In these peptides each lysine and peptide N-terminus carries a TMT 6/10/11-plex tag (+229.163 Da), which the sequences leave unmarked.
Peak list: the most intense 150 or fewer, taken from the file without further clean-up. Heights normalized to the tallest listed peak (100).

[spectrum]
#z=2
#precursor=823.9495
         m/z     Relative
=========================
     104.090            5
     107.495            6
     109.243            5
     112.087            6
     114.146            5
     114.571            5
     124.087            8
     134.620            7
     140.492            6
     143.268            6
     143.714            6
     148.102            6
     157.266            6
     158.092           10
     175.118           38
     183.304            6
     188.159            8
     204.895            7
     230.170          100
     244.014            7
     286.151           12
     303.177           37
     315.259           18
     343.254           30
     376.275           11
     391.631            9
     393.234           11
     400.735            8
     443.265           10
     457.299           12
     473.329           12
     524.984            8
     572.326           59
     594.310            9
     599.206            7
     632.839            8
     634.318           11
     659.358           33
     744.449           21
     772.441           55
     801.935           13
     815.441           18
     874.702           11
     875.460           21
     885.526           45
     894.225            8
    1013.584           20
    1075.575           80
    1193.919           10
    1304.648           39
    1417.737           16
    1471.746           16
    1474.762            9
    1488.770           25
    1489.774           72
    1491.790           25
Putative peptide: LNDSILQTTEQR
Confidence: 99%
Other candidates: none close
Modifications: only the fixed ones | Molecular formula: C66[13C]4H120N19[15N]O25 | Monoisotopic mass: 1645.8838 Da | From protein: Desmoplakin (DSP, A0A8I3P212) | Protein positions: 1259-1270 | Observed mass: 1645.884 Da | Residues whose order the peaks leave open: T8-E10
Fragment ions:
112.087: imm(R-NH3)
158.092: y1-NH3
175.118: y1
230.170: tag ion
286.151: y2-NH3
303.177: y2
315.259: a1
343.254: b1
457.299: b2
572.326: b3
634.318: y5
659.358: b4
744.449: a5
772.441: b5
815.441: prec-NH3++
875.460: y7
885.526: b6
1013.584: b7
1075.575: y9
1304.648: y11

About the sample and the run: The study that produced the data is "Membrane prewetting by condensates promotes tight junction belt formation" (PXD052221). Taxon: Canis lupus familiaris. APEX2 biotin-phenol labelling, SP3 digestion with trypsin, TMT10plex labelling, high-pH fractionation into 6 fractions, nanoLC on Orbitrap Fusion Lumos, data-dependent acquisition. The sample was digested using trypsin. The mass spectrometer was Orbitrap Fusion Lumos.